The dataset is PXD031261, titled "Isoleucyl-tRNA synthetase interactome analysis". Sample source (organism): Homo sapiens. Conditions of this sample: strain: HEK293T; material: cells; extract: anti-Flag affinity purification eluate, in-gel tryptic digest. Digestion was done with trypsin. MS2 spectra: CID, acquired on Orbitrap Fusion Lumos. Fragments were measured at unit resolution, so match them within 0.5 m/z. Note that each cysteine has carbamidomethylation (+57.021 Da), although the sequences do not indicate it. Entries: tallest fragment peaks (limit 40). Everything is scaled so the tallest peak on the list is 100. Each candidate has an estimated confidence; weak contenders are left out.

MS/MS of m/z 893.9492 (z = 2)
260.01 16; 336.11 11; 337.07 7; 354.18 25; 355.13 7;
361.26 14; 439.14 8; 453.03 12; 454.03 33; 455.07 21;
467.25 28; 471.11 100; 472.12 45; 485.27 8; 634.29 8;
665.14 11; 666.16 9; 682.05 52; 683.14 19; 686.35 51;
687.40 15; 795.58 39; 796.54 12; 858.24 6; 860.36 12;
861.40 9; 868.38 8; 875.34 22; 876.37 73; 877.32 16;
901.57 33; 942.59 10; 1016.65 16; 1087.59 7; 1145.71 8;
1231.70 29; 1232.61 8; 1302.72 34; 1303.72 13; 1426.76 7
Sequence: [Formyl]-QQSIAGSADSKPIDVSR
Reliability: low, 40%
Alternative assignments: -
Observed mass: 1785.884 Da
Marked peaks: b3-H2O+ = 354.18 | y3+ = 361.26 | b4-H2O+ = 467.25 | b4+ = 485.27 | y6+ = 686.35 | y6+ 13C = 687.40 | b9-H2O+ = 868.38 | y8+ = 901.57 | y9+ = 1016.65 | y10+ = 1087.59 | y12+ = 1231.70 | y12+ 13C = 1232.61 | y13+ = 1302.72 | y13+ 13C = 1303.72 | b14+ = 1426.76